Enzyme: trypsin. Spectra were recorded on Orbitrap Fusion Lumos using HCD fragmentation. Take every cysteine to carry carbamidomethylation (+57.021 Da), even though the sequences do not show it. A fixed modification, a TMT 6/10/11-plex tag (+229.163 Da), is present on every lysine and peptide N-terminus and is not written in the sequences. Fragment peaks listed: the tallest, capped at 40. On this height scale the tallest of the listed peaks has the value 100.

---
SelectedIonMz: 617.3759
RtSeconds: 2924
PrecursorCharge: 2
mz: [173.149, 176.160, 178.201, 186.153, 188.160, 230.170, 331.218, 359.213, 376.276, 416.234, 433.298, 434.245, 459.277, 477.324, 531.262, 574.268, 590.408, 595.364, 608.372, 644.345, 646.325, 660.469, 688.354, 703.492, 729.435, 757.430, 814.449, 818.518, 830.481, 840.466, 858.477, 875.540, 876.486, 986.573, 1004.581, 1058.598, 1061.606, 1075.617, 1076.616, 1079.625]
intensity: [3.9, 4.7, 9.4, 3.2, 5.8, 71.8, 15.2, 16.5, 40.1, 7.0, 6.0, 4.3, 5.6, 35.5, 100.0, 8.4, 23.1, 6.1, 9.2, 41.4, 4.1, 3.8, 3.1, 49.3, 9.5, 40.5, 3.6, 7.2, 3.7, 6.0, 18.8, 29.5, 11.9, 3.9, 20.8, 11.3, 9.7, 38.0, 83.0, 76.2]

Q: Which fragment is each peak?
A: 531.262 -> b(3) | 230.170 -> cleaved tag | 703.492 -> y(4) | 644.345 -> b(4) | 757.430 -> b(5) | 376.276 -> y(1) | 477.324 -> y(2) | 875.540 -> y(6) | 590.408 -> y(3) | 858.477 -> b(6) | 359.213 -> b(1) | 331.218 -> a(1) | 729.435 -> a(5) | 608.372 -> parent-H2O^2 | 818.518 -> y(5) | 416.234 -> b(2) | 840.466 -> b(6)-H2O | 830.481 -> a(6)

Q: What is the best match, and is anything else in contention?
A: EGDLLTK
Reliability: firm

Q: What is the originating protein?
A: Cytoplasmic FMR1-interacting protein 1 (Cyfip1, Q7TMB8), residues 1077 to 1083; it is shared, with other genes numbering 1.